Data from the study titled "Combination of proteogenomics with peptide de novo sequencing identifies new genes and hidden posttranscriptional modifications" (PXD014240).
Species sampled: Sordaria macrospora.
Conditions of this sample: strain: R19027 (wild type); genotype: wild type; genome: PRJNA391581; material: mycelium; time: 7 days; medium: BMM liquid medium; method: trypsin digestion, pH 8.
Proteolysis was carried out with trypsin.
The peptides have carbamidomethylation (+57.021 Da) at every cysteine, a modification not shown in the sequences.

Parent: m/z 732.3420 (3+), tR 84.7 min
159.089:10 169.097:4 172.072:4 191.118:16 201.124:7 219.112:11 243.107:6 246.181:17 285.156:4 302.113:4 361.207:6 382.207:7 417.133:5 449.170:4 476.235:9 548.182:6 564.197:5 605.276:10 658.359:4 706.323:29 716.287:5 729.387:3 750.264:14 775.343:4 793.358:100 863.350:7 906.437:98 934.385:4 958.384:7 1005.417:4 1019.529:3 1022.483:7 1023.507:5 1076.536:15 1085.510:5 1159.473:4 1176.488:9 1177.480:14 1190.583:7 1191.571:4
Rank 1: FADDDWLAANGLLSTEDDVK
Estimated probability: 0.99
Modifications: none
Molecular formula: C96H143N23O36
Explained intensity: 82%
Bonds covered: 16 of 19
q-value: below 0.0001
Neutral mass: 2194.004 Da
Order not fixed by the main ion series: F1-A2, V19-K20
Fragment matches:
* 172.072 = int(NG)
* 191.118 = a2
* 201.124 = int(LS)
* 219.112 = b2
* 243.107 = int(ANG)
* 246.181 = y2
* 285.156 = int(NGL)
* 302.113 = int(DW)
* 361.207 = y3
* 449.170 = b4
* 476.235 = y4
* 564.197 = b5
* 605.276 = y5
* 706.323 = y6
* 750.264 = b6
* 775.343 = y7-H2O
* 793.358 = y7
* 863.350 = b7
* 906.437 = y8
* 934.385 = b8
* 1005.417 = b9
* 1019.529 = y9
* 1076.536 = y10
* 1159.473 = b11-NH3
* 1176.488 = b11
* 1190.583 = y11